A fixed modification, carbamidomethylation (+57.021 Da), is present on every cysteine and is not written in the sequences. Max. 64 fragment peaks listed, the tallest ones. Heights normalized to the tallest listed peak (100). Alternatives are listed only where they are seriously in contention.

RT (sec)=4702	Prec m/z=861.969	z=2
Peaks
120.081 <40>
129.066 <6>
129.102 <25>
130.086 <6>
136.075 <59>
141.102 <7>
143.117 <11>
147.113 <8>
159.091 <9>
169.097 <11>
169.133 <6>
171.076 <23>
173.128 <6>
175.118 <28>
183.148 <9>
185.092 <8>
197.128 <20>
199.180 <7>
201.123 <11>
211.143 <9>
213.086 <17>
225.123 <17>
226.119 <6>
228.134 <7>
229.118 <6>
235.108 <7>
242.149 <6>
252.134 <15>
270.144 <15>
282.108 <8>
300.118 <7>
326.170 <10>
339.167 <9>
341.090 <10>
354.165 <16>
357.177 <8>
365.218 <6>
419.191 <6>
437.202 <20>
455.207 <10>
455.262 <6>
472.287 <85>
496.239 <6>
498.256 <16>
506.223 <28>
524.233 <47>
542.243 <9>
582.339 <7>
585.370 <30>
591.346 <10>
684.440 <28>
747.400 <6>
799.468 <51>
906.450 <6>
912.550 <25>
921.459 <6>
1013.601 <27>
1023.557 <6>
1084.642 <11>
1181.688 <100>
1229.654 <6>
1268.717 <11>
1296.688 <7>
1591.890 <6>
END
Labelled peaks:
ion	m/z
y11	1181.688
y4	472.287
y7	799.468
b5-H2O	524.233
y5	585.370
y1	175.118
y6	684.440
y9	1013.601
y8	912.550
b4-H2O	437.202
a2	197.128
b2	225.123
b3	354.165
PATID internal	498.256
PAT-H2O internal	252.134
PAT internal	270.144
y10	1084.642
y12	1268.717
PA internal	169.097
SI internal	201.123
a3	326.170
b4	455.207
y11++	591.346
LP internal	211.143
LP-CO internal	183.148
b5	542.243
TSPA internal	357.177
SP internal	185.092
y11-H2O++	582.339
PA-CO internal	141.102
ID internal	229.118
b9-H2O	906.450
SI-CO internal	173.128
y4-NH3	455.262
Peptide: (pyro)-QLETSPATIDVLPSIR
Posterior probability: 99%
Modified residues: cyclisation to pyroglutamate on the N-terminus
Monoisotopic mass: 1721.9200 Da
Bonds covered: 12 of 15
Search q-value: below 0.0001
Protein's organism: Phaeodactylum tricornutum
Order not fixed by the main ion series: Q1-L2, P13-I15

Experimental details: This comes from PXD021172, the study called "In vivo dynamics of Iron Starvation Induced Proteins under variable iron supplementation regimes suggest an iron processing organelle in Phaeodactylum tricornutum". Material from Phaeodactylum tricornutum was analysed. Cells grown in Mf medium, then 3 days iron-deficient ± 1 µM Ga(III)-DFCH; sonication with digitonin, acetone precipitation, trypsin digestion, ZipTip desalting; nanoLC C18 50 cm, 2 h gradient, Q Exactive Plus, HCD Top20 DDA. Sample details: material: cells. Cleaved with trypsin. What were the spectra measured on? Q Exactive Plus.